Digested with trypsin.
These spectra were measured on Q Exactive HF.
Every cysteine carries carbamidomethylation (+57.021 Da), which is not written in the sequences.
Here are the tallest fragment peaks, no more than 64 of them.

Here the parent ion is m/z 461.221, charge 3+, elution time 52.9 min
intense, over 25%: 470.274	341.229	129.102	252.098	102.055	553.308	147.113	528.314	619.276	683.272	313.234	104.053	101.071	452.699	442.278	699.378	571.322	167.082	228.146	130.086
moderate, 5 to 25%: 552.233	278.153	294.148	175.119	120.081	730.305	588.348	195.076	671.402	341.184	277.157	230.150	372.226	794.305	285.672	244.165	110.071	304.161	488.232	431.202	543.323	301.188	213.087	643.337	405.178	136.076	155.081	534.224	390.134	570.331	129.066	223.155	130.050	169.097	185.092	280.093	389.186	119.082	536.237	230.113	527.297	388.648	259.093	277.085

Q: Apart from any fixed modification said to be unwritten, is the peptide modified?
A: Yes. Present: oxidation on M10.

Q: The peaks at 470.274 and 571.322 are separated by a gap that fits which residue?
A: Peak-to-peak difference 101.048; matches threonine (T), residue mass 101.048.

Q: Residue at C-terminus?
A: Lysine, symbol K.

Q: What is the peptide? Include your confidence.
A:
* RALETQMEEM[+15.9949]K [fairly confident, 90%]
* RALETQM[+15.9949]EEMK [doubtful, 10%]
The peaks do not settle the modification site.

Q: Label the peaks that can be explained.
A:
101.071: imm Q
102.055: imm E
104.053: imm M
129.102: y1-H2O
130.086: y1-NH3
147.113: y1
228.146: b2
230.113: internal-TQ
230.150: y2-CH4SO
259.093: internal-EE
277.085: internal-EM[+15.9949]
277.157: b5-H2O(2+)
294.148: y2
313.234: a3
341.184: b6-H2O(2+)
341.229: b3
390.134: internal-MEE
405.178: y3-H2O
442.278: a4
470.274: b4
488.232: y4-CH4SO
534.224: y4-H2O
536.237: b9-NH3(2+)
543.323: a5
552.233: y4
553.308: b5-H2O
571.322: b5
619.276: y5-CH4SO
683.272: y5
699.378: b6
794.305: y6-NH3

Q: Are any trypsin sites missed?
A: After R1; 1 in total.

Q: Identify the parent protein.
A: Myosin-11 (Myh11, O08638), residues 1535 to 1545.